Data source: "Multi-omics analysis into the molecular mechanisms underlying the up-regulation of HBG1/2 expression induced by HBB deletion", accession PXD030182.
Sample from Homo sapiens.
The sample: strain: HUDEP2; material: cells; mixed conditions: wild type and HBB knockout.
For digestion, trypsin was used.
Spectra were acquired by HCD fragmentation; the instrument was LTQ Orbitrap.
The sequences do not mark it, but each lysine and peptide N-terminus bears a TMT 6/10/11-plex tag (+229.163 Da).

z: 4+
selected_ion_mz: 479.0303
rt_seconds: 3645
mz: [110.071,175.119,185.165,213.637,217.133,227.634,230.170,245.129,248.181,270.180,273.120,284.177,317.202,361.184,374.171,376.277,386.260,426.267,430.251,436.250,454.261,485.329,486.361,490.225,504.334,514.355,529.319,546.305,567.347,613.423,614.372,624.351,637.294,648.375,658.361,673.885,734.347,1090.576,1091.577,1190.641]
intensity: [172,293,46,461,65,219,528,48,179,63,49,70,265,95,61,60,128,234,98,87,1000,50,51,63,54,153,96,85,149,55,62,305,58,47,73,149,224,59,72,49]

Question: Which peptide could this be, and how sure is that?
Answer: SHLVGVKPFEADR - 99%

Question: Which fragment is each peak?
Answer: {"imm(H)": 110.071, "y1": 175.119, "PF-CO internal": 217.133, "b2++": 227.634, "tag ion": 230.170, "PF internal": 245.129, "LVG internal": 270.180, "y2-NH3": 273.120, "b3++": 284.177, "b1": 317.202, "y3": 361.184, "PFE internal": 374.171, "a2": 426.267, "b2-H2O": 436.250, "b2": 454.261, "y4": 490.225, "GVK internal": 514.355, "y7++": 546.305, "b3": 567.347, "VGVK internal": 613.423, "y9++": 624.351, "y5": 637.294, "y10++": 673.885, "y6": 734.347}

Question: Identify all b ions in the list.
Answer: b1, b2 and b3.

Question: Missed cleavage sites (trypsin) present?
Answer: No site was missed.

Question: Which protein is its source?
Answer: Protein transport protein Sec16A (SEC16A, O15027), residues 616 to 628.

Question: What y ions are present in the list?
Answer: y1, y3, y4, y5, y6, y7, y9 and y10.